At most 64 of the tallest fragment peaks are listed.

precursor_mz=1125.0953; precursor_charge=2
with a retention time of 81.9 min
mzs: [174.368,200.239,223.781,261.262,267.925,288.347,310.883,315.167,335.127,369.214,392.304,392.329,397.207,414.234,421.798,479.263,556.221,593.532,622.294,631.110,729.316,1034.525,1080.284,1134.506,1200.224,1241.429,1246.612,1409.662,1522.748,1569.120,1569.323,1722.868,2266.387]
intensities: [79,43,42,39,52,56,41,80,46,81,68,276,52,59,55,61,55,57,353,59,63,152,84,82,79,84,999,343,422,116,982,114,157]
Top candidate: QSVVISLLYPDIAIDEFGNR (0.90)
Modifications: none; Molecular formula: C102H161N25O32; Calculated monoisotopic mass: 2248.1739 Da; Intensity explained: 48%; Bond coverage: 8 of 19; Precursor neutral mass: 2248.176 Da
Peaks accounted for: {"b3": 315.17, "b4-NH3": 397.21, "b4": 414.23, "y5": 622.29, "y9": 1034.53, "y11": 1246.61, "y12": 1409.66, "y13": 1522.75, "y15": 1722.87}

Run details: This one is from Schistosoma mansoni. Conditions of this sample: material: esophageal fragment; time: adult, 45 days after mouse infection. Enzyme used for proteolysis: trypsin.